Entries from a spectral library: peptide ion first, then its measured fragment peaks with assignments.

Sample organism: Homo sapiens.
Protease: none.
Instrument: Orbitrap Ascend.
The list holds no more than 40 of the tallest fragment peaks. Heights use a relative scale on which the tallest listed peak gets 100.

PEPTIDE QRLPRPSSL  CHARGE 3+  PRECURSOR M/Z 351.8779
1) 120.081 -> I=5
2) 132.102 -> I=6 (y1)
3) 166.086 -> I=2
4) 180.139 -> I=4
5) 198.149 -> I=2
6) 219.134 -> I=2 (y2)
7) 244.129 -> I=2
8) 251.114 -> I=2
9) 268.141 -> I=5 (b2-NH3)
10) 278.116 -> I=2
11) 285.167 -> I=3 (b2)
12) 296.126 -> I=2
13) 334.142 -> I=8
14) 381.225 -> I=2 (b3-NH3)
15) 395.739 -> I=2
16) 398.252 -> I=2 (b3)
17) 497.283 -> I=4
18) 592.357 -> I=2
19) 610.367 -> I=3
20) 616.367 -> I=2
21) 617.351 -> I=2
22) 634.379 -> I=11 (b5-NH3)
23) 651.406 -> I=13 (b5)
24) 731.431 -> I=2 (b6-NH3)
25) 748.458 -> I=2 (b6)
26) 800.454 -> I=3
27) 807.495 -> I=13 (a7)
28) 817.479 -> I=16 (b7-H2O)
29) 835.491 -> I=13 (b7)
30) 859.492 -> I=6
31) 864.516 -> I=8
32) 874.501 -> I=3
33) 876.516 -> I=22
34) 877.508 -> I=6
35) 886.501 -> I=6
36) 892.511 -> I=7
37) 894.527 -> I=100 (a8)
38) 904.511 -> I=24 (b8-H2O)
39) 922.522 -> I=26 (b8)
40) 1036.589 -> I=3
Match probability: 0.99

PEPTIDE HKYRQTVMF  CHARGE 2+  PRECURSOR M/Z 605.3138
1) 110.071 -> I=20 (immonium H)
2) 120.081 -> I=35 (immonium F)
3) 129.102 -> I=9
4) 136.076 -> I=11 (immonium Y)
5) 207.113 -> I=15
6) 235.108 -> I=6
7) 248.151 -> I=5 (b2-H2O)
8) 266.162 -> I=6 (b2)
9) 284.126 -> I=6
10) 297.127 -> I=5 (y2)
11) 338.183 -> I=5
12) 402.246 -> I=5
13) 448.249 -> I=5 (b7-H2O++)
14) 484.776 -> I=5
15) 490.238 -> I=10
16) 508.287 -> I=12
17) 565.310 -> I=58
18) 573.804 -> I=33
19) 574.269 -> I=7
20) 587.776 -> I=5
21) 597.365 -> I=9
22) 645.265 -> I=8
23) 702.369 -> I=100
24) 779.384 -> I=5
25) 793.409 -> I=6
26) 803.418 -> I=11
27) 860.442 -> I=67
28) 885.505 -> I=24 (a7)
29) 913.498 -> I=65 (b7)
30) 944.467 -> I=48 (y7)
31) 957.464 -> I=5
32) 958.440 -> I=4
33) 975.465 -> I=61
34) 1028.493 -> I=22
35) 1044.540 -> I=62 (b8)
36) 1046.502 -> I=32
37) 1062.497 -> I=77
38) 1072.567 -> I=35 (y8)
39) 1173.542 -> I=14
40) 1191.549 -> I=65
Match probability: 0.99

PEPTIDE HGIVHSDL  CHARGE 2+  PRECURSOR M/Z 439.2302
1) 110.071 -> I=67 (immonium H)
2) 120.081 -> I=6
3) 129.102 -> I=8
4) 136.076 -> I=6
5) 157.061 -> I=4
6) 175.072 -> I=4 (internal-SD-CO)
7) 195.088 -> I=16 (b2)
8) 203.067 -> I=8 (internal-SD)
9) 225.099 -> I=5 (internal-HS)
10) 247.129 -> I=5 (y2)
11) 281.659 -> I=4
12) 290.161 -> I=6 (b3-H2O)
13) 293.659 -> I=5
14) 298.185 -> I=6
15) 308.172 -> I=17 (b3)
16) 340.126 -> I=4 (internal-HSD)
17) 379.245 -> I=8 (a4)
18) 407.241 -> I=50 (b4)
19) 447.287 -> I=5
20) 453.208 -> I=5 (y4-H2O)
21) 471.220 -> I=13 (y4)
22) 494.274 -> I=5
23) 516.305 -> I=19 (a5)
24) 544.299 -> I=60 (b5)
25) 608.237 -> I=10
26) 609.301 -> I=9
27) 613.319 -> I=5 (b6-H2O)
28) 631.332 -> I=29 (b6)
29) 649.343 -> I=7
30) 722.385 -> I=7 (y7-H2O)
31) 728.347 -> I=26 (b7-H2O)
32) 740.396 -> I=19 (y7)
33) 746.363 -> I=100 (b7)
34) 762.426 -> I=7
35) 763.431 -> I=11
36) 764.370 -> I=31
37) 849.519 -> I=11
38) 859.441 -> I=33
39) 876.505 -> I=37
40) 877.452 -> I=74 (precursor)
Match probability: 0.99